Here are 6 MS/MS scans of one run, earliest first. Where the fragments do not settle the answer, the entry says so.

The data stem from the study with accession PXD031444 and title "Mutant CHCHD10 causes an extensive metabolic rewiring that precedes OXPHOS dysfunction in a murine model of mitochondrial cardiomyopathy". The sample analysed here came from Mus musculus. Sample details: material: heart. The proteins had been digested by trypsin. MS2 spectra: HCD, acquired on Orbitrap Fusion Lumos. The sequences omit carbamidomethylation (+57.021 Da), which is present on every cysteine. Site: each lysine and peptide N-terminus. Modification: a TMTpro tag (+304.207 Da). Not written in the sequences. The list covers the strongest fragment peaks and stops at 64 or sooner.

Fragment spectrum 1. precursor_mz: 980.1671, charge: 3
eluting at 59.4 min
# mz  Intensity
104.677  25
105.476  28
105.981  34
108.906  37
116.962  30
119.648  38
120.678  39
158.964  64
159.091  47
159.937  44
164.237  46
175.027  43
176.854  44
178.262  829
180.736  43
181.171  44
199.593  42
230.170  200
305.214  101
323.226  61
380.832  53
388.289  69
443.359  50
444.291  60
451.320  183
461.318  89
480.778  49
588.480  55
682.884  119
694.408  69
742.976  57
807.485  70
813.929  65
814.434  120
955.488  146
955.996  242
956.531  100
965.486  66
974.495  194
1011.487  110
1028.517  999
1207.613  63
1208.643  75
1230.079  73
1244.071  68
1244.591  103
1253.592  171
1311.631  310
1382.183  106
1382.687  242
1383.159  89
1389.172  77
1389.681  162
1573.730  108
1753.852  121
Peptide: RYTMGDAPDFDRSQWLNEK selected as M+1 (probable)
Elemental formula: C117[13C]14H199N31[15N]4O39S
Order not shown by the fragments: Y2-D6, A7-D9, F10-D11, S13-W15, N17-E18
Peak labels: 159.091 immonium W; 305.214 whole tag; 451.320 y1; 461.318 b1; 682.884 y8²⁺; 694.408 y3; 807.485 y4; 813.929 y10²⁺; 814.434 y10²⁺+i; 955.488 y13²⁺; 955.996 y13²⁺+i; 1011.487 b6-NH3; 1028.517 b6; 1208.643 y7; 1230.079 y18-H2O²⁺; 1244.071 b18²⁺; 1311.631 b9; 1573.730 b11

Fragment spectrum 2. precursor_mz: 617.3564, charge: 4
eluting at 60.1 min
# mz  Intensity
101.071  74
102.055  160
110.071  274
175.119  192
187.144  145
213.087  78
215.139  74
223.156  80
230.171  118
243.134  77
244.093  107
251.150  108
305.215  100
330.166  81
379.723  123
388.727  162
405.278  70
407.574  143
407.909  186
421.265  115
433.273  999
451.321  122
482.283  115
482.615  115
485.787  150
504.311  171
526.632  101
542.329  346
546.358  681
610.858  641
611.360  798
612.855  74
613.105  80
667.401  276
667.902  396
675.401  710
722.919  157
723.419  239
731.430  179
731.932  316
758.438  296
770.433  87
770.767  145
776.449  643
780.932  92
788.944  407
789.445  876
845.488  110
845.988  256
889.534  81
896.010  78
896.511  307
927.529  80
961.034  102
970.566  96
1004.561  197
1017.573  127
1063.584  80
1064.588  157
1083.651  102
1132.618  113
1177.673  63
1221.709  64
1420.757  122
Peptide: QLETIDQLHLEYAKR selected as M+1 (confident)
Elemental formula: C98[13C]14H183N25[15N]4O32
Protein's organism: Mus musculus
Order not shown by the fragments: Y12-K14
Peak labels: 101.071 immonium Q; 102.055 immonium E; 110.071 immonium H; 175.119 y1; 187.144 internal TI-CO; 215.139 internal TI; 223.156 internal LH-CO; 243.134 internal LE; 244.093 internal DQ; 251.150 internal LH; 305.215 whole tag; 330.166 internal TID; 405.278 a1; 407.574 y7³⁺; 407.909 y7³⁺+i; 421.265 y4²⁺; 433.273 b1; 485.787 y5²⁺; 542.329 y6²⁺; 546.358 b2; 610.858 y7²⁺; 611.360 y7²⁺+i; 612.855 precursor-NH3⁴⁺; 613.105 precursor-NH3⁴⁺+i; 667.401 y8²⁺; 667.902 y8²⁺+i; 675.401 b3; 722.919 y9-NH3²⁺; 723.419 y9-NH3²⁺+i; 731.430 y9²⁺; 731.932 y9²⁺+i; 758.438 b4-H2O; 776.449 b4; 788.944 y10²⁺; 789.445 y10²⁺+i; 845.488 y11²⁺; 845.988 y11²⁺+i; 889.534 b5; 896.010 y12²⁺; 896.511 y12²⁺+i; 970.566 y5; 1004.561 b6; 1083.651 y6; 1132.618 b7

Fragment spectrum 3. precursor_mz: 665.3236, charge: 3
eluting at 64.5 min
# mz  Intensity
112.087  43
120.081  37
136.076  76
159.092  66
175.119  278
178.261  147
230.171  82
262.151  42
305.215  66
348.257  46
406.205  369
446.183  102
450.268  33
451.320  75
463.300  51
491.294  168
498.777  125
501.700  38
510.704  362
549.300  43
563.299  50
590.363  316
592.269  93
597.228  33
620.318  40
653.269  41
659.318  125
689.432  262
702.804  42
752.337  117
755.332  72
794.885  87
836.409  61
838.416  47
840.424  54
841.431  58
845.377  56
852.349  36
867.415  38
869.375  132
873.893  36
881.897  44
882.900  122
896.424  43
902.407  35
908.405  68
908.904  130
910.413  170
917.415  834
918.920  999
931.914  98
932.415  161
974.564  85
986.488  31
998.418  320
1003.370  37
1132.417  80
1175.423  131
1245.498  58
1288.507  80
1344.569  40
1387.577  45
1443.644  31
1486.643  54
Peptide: WVVIGDENYGEGSSR with a sodium ion in place of a proton (+21.982 Da) (unlocalised) (probable)
Protein's organism: Mus musculus
Peak labels: 112.087 immonium R-NH3; 136.076 immonium Y; 159.092 immonium W; 175.119 y1; 262.151 y2; 305.215 whole tag; 406.205 y4; 463.300 a1; 491.294 b1; 590.363 b2; 592.269 y6; 653.269 y12²⁺; 659.318 precursor-H2O³⁺; 689.432 b3; 702.804 y13²⁺; 752.337 y14²⁺; 755.332 y7; 852.349 y8-NH3; 869.375 y8; 998.418 y9; 1175.423 y11-NH3; 1288.507 y12-NH3; 1387.577 y13-NH3; 1486.643 y14-NH3

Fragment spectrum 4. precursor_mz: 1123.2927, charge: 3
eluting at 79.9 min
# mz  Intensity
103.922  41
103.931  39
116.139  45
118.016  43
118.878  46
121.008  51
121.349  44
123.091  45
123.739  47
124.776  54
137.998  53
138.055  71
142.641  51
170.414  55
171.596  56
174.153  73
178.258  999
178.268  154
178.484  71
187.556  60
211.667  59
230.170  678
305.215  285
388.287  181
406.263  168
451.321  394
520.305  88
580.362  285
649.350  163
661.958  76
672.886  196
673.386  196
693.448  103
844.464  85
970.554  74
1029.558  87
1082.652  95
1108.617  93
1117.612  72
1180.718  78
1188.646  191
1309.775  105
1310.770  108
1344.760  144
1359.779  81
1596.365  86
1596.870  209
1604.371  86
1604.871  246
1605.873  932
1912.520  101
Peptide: TNEKVELQELNDRFANYIEK selected as M+2 (probable) or TNEKVELQELN(deam)DRFANYIEK selected as M+1 (unlikely)
Either deamidation, or the instrument picked a heavier isotope.
Elemental formula: C131[13C]21H244N32[15N]6O46
Protein's organism: Mus musculus
Order not shown by the fragments: K4-V5, E6-D12, R13-A15, N16-Y17
Peak labels for the leading candidate: 305.215 whole tag; 406.263 b1; 451.321 y1; 520.305 b2; 580.362 y2; 649.350 b3; 672.886 y8²⁺; 673.386 y8²⁺+i; 693.448 y3; 970.554 y5; 1180.718 b5; 1344.760 y8

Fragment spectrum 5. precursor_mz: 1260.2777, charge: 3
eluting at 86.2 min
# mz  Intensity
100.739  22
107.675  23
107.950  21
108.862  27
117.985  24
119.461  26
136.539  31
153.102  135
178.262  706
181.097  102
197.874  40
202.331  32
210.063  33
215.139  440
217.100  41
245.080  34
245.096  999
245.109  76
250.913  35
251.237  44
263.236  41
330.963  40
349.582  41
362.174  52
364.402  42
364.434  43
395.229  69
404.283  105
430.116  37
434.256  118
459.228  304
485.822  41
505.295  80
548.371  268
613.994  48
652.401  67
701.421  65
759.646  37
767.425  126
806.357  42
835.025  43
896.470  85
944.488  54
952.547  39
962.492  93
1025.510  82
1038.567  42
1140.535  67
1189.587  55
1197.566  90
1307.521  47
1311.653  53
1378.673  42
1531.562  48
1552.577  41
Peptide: EAPVCTPESMSSEDMLFM(ox)LYTSGSTGTPK selected as M+1 (unlikely) or EAPVCTPESM(ox)SSEDMLFMLYTSGSTGTPK selected as M+1 (unlikely) or EAPVCTPESMSSEDM(ox)LFMLYTSGSTGTPK selected as M+1 (unlikely)
Localization is not certain.
Peak labels for the leading candidate: 434.256 b1; 505.295 b2; 548.371 y2; 701.421 b4; 944.488 b6-H2O; 962.492 b6; 1038.567 y8

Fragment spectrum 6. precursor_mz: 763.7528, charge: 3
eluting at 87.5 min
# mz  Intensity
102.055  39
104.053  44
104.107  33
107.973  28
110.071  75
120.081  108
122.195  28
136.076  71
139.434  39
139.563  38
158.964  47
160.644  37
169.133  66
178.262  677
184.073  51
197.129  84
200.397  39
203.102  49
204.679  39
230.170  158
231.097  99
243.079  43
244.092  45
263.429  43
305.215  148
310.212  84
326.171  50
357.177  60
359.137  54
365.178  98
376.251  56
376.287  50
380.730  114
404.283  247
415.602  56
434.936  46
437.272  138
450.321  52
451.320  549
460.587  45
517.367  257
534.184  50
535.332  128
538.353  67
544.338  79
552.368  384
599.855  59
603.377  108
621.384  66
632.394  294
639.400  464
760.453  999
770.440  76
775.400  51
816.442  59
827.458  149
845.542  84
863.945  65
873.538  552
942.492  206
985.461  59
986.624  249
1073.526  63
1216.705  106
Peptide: VIN(deam)QILTEMDGMSTK (confident)
Elemental formula: C86[13C]14H171N19[15N]4O32S2
Protein's organism: Mus musculus
Order not shown by the fragments: T7-E8
Peak labels: 102.055 immonium E; 104.053 immonium M; 203.102 internal TE-CO; 231.097 internal TE; 244.092 internal N(deam)Q; 305.215 whole tag; 357.177 internal IN(deam)Q; 376.287 a1; 404.283 b1; 451.320 y1; 517.367 b2; 552.368 y2; 621.384 y3-H2O; 632.394 b3; 639.400 y3; 760.453 b4; 770.440 y4; 827.458 y5; 845.542 a5; 873.538 b5; 942.492 y6; 986.624 b6; 1073.526 y7; 1216.705 b8